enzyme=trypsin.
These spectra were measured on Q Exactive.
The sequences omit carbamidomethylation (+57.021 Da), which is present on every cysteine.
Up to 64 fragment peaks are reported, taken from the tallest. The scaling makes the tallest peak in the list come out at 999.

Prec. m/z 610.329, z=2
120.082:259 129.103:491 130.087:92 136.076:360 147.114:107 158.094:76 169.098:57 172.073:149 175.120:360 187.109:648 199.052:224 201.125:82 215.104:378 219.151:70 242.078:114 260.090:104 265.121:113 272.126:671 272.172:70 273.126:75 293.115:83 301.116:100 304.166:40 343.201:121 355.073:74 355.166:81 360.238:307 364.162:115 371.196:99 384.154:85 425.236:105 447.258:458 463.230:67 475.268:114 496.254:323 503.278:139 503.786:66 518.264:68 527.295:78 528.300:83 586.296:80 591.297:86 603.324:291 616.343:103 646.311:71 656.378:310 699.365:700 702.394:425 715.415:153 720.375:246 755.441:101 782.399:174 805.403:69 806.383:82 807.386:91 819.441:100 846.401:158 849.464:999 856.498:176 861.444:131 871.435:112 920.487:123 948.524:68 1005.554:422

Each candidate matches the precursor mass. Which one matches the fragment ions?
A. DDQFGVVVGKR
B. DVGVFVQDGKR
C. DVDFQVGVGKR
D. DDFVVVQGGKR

DVGVFVQDGKR, listed as B.

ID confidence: near certain
Peaks accounted for:
- 849.464: y7
- 272.126: b3
- 187.109: a2
- 702.394: y6
- 1005.554: y9
- 215.104: b2
- 175.120: y1
- 360.238: y3
- 603.324: y5
- 120.082: immonium F
- 503.278: y9²⁺
- 343.201: a4
- 475.268: y4
- 425.236: y7²⁺
- 301.116: int. QDG
- 371.196: b4
- 586.296: y5-NH3
- 158.094: y1-NH3
- 518.264: b5
- 948.524: y8
- 304.166: int. GVF